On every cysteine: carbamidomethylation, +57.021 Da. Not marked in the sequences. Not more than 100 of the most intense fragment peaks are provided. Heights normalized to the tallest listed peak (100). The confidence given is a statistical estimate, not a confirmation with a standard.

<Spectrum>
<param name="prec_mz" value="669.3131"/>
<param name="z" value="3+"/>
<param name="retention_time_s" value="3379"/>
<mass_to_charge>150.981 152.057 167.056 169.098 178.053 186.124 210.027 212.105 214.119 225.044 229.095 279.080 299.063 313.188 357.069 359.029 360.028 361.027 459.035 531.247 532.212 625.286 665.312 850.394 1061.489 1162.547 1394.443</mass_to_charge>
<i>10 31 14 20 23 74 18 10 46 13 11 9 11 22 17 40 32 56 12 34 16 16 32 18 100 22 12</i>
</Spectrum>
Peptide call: NVVTMNNATPNNASQESSK
P(correct): 90%
Calculated mass: 2004.9171 Da
Error: +0.2 ppm
From protein: Cell division protein SepF (sepF, Q9ZHA2)
Location: 81-99
Species: Staphylococcus aureus
Precursor neutral mass: 2004.917 Da
Annotation: a2 186.124; internal PN 212.105; b2 214.119; internal NN 229.095; b3 313.188; y10 2+ 531.247; y6 665.312; y8 850.394; y10 1061.489; y11 1162.547

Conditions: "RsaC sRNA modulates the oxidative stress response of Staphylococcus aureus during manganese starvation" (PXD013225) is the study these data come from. Derived from Staphylococcus aureus. Cytoplasmic protein extracts from cells grown 6 h, trypsin digestion, label-free spectral count nanoLC-MS/MS (TripleTOF 5600 or Q Exactive), in triplicate. Conditions of this sample: material: cytoplasmic proteins; method: label-free nanoLC-MS/MS. Digestion protease: trypsin.